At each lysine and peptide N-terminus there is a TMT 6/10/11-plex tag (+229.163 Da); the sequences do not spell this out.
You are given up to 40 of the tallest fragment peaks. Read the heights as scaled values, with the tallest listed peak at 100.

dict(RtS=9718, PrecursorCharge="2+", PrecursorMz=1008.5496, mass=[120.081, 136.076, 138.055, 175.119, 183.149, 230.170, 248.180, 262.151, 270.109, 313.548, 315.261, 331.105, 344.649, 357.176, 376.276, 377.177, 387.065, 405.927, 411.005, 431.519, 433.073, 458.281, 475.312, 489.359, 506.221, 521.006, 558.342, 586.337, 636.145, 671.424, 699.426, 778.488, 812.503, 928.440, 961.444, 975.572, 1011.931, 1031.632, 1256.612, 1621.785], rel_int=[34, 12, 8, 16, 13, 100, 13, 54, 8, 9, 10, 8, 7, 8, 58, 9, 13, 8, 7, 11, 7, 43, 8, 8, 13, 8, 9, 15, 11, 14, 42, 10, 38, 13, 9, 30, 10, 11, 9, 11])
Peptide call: LDQLIYIPLPDEDSR (near certain, 99%)
PTMs: only the fixed ones | Formula: C88[13C]4H147N20[15N]O29 | Backbone bonds with an ion: 10 of 14 | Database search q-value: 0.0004 | Precursor neutral mass: 2015.085 Da
Identified fragments: {"immonium Y": 136.076, "y1": 175.119, "tag ion": 230.170, "y2": 262.151, "a1": 315.261, "int(DQL)": 357.176, "y3": 377.177, "b2": 458.281, "y4": 506.221, "a3": 558.342, "b3": 586.337, "a4": 671.424, "b4": 699.426, "b5": 812.503, "y8": 928.440, "b6": 975.572}

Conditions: The sample material stems from Arabidopsis thaliana. Sample conditions: material: leaf thylakoid membrane; extract: phosphopeptides (Fe3+-NTA IMAC enrichment); fraction: 03. Digestion protease: trypsin. Tandem mass spectra were obtained on Q Exactive.